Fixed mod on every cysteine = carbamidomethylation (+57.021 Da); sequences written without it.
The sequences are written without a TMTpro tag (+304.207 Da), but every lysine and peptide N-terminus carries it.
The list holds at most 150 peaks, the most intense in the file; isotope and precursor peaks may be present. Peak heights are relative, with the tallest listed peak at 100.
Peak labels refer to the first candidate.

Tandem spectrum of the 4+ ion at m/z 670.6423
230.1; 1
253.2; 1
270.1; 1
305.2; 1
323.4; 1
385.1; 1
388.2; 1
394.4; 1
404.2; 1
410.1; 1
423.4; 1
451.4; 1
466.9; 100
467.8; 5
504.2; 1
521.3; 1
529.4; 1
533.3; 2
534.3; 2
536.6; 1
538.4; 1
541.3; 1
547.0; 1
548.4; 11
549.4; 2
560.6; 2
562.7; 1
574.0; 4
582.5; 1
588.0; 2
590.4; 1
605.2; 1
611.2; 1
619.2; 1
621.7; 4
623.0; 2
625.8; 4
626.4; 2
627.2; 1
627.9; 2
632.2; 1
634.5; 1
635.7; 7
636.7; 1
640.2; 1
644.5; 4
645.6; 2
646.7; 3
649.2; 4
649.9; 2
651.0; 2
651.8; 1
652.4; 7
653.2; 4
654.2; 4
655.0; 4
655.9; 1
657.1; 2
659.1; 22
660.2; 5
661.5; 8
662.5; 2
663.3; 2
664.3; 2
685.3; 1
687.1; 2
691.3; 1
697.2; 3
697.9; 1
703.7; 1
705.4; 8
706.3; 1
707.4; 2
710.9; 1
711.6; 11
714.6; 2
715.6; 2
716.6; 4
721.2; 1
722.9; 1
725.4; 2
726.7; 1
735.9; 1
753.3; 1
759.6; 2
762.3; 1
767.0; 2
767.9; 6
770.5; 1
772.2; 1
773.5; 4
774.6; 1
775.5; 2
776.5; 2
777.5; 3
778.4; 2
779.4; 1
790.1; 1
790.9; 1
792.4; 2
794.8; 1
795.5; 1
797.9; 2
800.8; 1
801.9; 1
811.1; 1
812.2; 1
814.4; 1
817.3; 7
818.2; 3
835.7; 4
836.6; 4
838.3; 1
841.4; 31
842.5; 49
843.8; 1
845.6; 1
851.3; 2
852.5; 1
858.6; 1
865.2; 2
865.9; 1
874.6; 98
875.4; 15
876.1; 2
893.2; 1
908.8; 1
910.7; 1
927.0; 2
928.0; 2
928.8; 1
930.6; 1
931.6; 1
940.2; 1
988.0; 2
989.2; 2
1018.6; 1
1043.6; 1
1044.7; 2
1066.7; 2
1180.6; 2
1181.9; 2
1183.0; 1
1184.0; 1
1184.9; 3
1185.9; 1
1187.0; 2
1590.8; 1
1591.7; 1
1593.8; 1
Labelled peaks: 466.9 y5++, 548.4 y2, 549.4 y2 M+1, 574.0 y7++, 659.1 y12+++, 663.3 y3, 687.1 y9++, 705.4 b4, 706.3 b4 M+1, 711.6 b14+++, 716.6 y14+++, 874.6 b11++, 1066.7 b14++
Hits:
1. VEGDLKGPEVDIRDPK: secure
Formula: C100[13C]21H202N24[15N]6O36
Calculated monoisotopic mass: 2678.5425 Da
Error: -0.9 ppm
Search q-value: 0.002
Observed mass: 2678.540 Da
Order taken from the database: V1-E2, G3-D4, L5-G7, P8-E9, V10-D11, I12-R13, P15-K16

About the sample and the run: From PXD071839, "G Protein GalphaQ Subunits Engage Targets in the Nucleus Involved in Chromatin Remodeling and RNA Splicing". The sample was sourced from Homo sapiens. The sample: strain: HEK293A; material: cells; extract: streptavidin pulldown of biotinylated proteins; multiplexed conditions: Galphaq(Q209L)-TurboID, Galphaq(wild type)-TurboID, TurboID-CaaX control. Digested with trypsin. MS/MS on Orbitrap Fusion, fragmentation by CID. Expect fragment mass errors of up to 0.5 m/z.